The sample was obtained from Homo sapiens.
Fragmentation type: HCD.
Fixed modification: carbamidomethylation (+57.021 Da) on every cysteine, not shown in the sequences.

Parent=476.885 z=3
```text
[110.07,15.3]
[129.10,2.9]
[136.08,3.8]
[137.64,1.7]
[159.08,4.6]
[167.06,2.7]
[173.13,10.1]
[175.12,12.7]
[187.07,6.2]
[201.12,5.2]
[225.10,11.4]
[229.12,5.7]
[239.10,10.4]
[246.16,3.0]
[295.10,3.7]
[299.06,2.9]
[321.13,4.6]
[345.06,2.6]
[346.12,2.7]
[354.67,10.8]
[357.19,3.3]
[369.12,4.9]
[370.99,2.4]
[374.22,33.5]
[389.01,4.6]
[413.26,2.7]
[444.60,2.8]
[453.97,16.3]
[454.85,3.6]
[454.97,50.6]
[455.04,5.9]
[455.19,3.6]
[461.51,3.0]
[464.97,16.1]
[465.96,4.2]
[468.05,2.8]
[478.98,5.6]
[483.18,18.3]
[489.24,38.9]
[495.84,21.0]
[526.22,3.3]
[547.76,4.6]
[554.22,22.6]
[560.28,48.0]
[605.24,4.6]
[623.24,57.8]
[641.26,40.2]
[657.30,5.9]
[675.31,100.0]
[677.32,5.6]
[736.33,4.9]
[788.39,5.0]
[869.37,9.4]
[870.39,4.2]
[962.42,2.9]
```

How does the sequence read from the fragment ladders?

With m/z 476.885 and charge 3+, the precursor has a neutral mass of 1427.633 Da.

Start at 19.018 (water plus a proton) and follow the y series from the C-terminus:
y1 175.12: +156.10 = R
y2 246.16: +71.04 = A
y3 374.22: +128.06 = Q
y4 489.24: +115.02 = D
y5 560.28: +71.04 = A
y6 675.31: +115.03 = D
y7 788.39: +113.08 = L/I
MH+ minus the last y ion: 640.25 = an unresolved gap

b-ion series, N-terminus onward, starting at 1.007 (a proton):
b2 225.10: +224.09 = a gap that fits H + S (order open)
b4 483.18: +258.08 = perhaps E + E
b5 554.22: +71.04 = A
b6 641.26: +87.04 = S
b8 869.37: +228.11 = a gap that fits D + L/I, or E + V, or M + P (order open)

These steps get as far as (224.09 Da)(258.08 Da)ASLDADQAR, leaving the gaps open. I and L are not distinguished.

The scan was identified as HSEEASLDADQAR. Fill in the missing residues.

HS accounts for the 224.09 gap (calc. 224.091).
EE accounts for the 258.08 gap (calc. 258.085).
Whole peptide: calculated 1427.628 Da, measured 1427.633.

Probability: 0.99
Fragment ions:
* 175.12 = y1
* 246.16 = y2
* 374.22 = y3
* 489.24 = y4
* 560.28 = y5
* 675.31 = y6
* 788.39 = y7
* 225.10 = b2
* 483.18 = b4
* 554.22 = b5
* 641.26 = b6
* 321.13 = b6²⁺
* 869.37 = b8
* 357.19 = y3-NH3
* 657.30 = y6-H2O
* 623.24 = b6-H2O
* 736.33 = b7-H2O
* 455.19 = a4
* 159.08 = internal AS
* 173.13 = internal SL-CO
* 187.07 = internal DA
* 201.12 = internal SL
* 229.12 = internal LD
* 346.12 = internal SEE
* 110.07 = H immonium